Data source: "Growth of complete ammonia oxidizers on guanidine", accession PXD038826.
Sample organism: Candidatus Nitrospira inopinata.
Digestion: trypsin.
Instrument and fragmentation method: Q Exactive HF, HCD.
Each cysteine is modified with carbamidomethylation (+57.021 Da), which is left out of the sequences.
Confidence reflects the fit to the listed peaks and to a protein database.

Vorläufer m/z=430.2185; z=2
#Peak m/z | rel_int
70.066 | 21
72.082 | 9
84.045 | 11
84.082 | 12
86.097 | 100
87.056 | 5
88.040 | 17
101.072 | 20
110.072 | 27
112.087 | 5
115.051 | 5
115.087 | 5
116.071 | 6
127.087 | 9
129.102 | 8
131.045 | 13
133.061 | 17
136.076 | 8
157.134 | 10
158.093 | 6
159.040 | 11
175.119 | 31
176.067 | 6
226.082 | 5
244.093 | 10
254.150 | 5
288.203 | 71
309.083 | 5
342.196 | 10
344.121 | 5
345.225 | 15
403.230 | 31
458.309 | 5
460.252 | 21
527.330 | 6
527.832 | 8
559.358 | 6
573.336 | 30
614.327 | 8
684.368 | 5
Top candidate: [+43.0058]-DQGIDLR
Reliability: 0.90
Other possibilities: -
Monoisotopic mass: 858.4195 Da
Bond coverage: 6 of 6
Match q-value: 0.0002
Protein's organism: Candidatus Nitrospira
Measured neutral mass: 858.422 Da
Order taken from the database: none
Marked peaks:
175.119	y1
288.203	y2
403.230	y3
573.336	y5
159.040	b1
344.121	b3
158.093	y1-NH3
684.368	y6-NH3
342.196	y6-H2O²⁺
131.045	a1
84.045	immonium Q-NH3
86.097	immonium L/I
88.040	immonium D
101.072	immonium Q
112.087	immonium R-NH3